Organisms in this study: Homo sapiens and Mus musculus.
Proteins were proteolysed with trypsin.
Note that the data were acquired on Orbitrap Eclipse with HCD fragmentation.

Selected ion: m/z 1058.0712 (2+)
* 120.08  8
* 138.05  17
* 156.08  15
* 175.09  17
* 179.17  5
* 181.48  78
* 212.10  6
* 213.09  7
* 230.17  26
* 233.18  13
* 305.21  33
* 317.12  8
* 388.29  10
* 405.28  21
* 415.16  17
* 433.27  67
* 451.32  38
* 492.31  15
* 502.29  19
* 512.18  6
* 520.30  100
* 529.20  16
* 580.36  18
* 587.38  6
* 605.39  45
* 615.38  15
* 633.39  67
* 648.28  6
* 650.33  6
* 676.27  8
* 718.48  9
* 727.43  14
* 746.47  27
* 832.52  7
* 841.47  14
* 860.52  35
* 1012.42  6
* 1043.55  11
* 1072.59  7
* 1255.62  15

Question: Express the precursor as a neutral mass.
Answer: The m/z less the proton mass (1.00728), all multiplied by 2, is 2114.128 Da.

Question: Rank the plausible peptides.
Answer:
- (+304.21)-QSIINPDW(+15.99)NFEK(+304.21): 90%

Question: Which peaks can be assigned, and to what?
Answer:
451.32,y1
580.36,y2
727.43,y3
841.47,y4
1043.55,y5
1255.62,y7
433.27,b1
520.30,b2
633.39,b3
746.47,b4
860.52,b5
1072.59,b7
502.29,b2-H2O
615.38,b3-H2O
405.28,a1
492.31,a2
605.39,a3
718.48,a4
832.52,a5
212.10,int(NP)
213.09,int(PD)
317.12,int(W(+15.99)N)
415.16,int(PDW(+15.99))
529.20,int(NPDW(+15.99))
676.27,int(PDW(+15.99)NF)
120.08,Imm-F
305.21,tag ion

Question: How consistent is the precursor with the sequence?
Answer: Error in ppm: -0.7 (calculated m/z 1058.0720).

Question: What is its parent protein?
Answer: Vesicle-fusing ATPase (NSF, P46459, Homo sapiens), residues 206 to 217; the same sequence is also encoded elsewhere (other genes: 1).

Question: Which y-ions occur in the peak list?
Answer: y1, y2, y3, y4, y5 and y7.

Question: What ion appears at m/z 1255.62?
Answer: The m/z 1255.62 peak is y7, meaning the last 7 residues (PDWNFEK), charge 1+.